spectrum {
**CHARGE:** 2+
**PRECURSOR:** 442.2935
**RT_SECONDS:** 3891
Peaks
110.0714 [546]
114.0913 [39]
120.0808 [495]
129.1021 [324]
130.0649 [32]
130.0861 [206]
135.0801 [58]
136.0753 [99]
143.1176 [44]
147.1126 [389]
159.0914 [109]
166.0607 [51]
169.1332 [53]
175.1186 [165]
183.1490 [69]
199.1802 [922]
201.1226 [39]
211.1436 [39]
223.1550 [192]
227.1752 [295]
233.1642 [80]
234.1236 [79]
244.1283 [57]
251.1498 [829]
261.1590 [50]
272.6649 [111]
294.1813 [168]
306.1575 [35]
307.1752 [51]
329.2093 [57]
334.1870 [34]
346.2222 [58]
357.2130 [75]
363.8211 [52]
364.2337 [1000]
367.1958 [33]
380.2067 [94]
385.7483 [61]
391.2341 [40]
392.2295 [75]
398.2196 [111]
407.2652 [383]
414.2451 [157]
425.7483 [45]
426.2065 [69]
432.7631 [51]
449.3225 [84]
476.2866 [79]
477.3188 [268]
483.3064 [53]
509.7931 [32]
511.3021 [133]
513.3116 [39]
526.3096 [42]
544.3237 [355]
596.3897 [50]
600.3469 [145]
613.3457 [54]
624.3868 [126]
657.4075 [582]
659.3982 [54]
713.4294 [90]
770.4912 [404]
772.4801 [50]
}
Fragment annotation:
Imm-H	110.0714
Imm-F	120.0808
y(1)-H2O+	129.1021
y(1)-NH3+	130.0861
y(1)+	147.1126
a(2)+	199.1802
int(LH-CO)	223.1550
b(2)+	227.1752
int(LF-CO)	233.1642
int(LH)	251.1498
int(LF)	261.1590
y(4)++	272.6649
y(2)+	294.1813
y(5)++	329.2093
int(LLH)	364.2337
y(6)++	385.7483
int(HLF)	398.2196
y(3)+	407.2652
a(4)+	449.3225
b(4)+	477.3188
int(LHLF)	511.3021
y(4)-H2O+	526.3096
y(4)+	544.3237
y(5)+	657.4075
y(6)+	770.4912
Match: ILLHLFK
Conf.: confident, 99%
Modified residues: none
Intensity explained: 76%
Backbone bonds with an ion: 6 of 6
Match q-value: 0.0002
Source protein: Mediator of RNA polymerase II transcription subunit 12 (MED12, Q93074)
Taxon: Homo sapiens
Neutral mass: 882.572 Da
Stretches of unproven order: none

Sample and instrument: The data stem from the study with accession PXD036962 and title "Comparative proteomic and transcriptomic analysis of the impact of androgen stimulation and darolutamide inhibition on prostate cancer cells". The specimen is from Homo sapiens. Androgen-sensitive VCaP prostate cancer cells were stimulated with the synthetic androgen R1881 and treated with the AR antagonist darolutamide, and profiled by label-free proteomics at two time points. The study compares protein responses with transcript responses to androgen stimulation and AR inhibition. The sample: strain: VCaP; material: prostate cancer cell line. Digestion protease: trypsin. Instrument used: Q Exactive Plus. Fragmentation used: HCD.